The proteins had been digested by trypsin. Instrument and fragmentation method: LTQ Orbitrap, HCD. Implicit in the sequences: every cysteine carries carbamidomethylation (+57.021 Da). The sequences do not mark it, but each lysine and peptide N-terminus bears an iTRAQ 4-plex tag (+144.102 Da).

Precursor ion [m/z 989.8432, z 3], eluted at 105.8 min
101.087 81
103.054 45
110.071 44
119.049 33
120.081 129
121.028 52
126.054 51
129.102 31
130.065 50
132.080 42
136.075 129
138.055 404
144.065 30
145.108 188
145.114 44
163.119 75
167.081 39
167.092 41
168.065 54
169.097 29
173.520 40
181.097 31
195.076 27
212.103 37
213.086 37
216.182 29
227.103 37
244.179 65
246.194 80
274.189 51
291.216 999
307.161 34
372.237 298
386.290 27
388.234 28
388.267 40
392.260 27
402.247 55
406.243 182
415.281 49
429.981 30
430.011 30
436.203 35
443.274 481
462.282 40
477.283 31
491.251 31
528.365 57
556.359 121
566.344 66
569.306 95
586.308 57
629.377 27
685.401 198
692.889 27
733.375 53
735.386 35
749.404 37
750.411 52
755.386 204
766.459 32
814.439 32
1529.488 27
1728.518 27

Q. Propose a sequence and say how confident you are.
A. VQALEEANNDLENKIQDWYDK - very high

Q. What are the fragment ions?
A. 136.075 (imm(Y)), 145.108 (whole tag), 216.182 (a1), 244.179 (b1), 274.189 (y1-NH3), 291.216 (y1), 372.237 (b2), 386.290 (int KI), 388.234 (y2-H2O), 406.243 (y2), 415.281 (a3), 443.274 (b3), 528.365 (a4), 556.359 (b4), 569.306 (y3), 629.377 (int LENK), 685.401 (b5), 749.404 (y9(2+)), 755.386 (y4), 814.439 (b6)

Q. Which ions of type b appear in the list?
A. b1, b2, b3, b4, b5 and b6.